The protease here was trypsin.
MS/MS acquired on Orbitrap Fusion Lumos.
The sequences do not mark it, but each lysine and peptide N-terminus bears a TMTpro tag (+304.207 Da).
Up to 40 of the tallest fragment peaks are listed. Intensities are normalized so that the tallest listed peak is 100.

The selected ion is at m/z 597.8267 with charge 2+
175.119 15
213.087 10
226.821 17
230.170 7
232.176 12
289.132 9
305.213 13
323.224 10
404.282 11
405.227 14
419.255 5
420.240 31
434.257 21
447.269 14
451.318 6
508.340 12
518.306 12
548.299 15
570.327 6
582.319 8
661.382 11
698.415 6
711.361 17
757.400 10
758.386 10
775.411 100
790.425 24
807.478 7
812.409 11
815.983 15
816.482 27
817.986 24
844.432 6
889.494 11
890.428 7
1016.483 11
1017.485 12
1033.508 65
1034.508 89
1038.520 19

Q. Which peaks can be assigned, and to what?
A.
175.119 y1+ +R
405.227 y3+ +VM
775.411 y6+ +QLE
420.240 b1+ +N(+0.98)
548.299 b2+ +Q
661.382 b3+ +L
790.425 b4+ +E
889.494 b5+ +V
289.132 y2-NH3+
757.400 y6-H2O+
758.386 y6-NH3+
305.213 intact tag

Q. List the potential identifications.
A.
1. N(+0.98)QLEVMR (99%)

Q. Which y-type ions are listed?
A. y1, y3 and y6.

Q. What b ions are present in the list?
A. b1, b2, b3, b4 and b5.

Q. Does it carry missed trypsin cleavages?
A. None.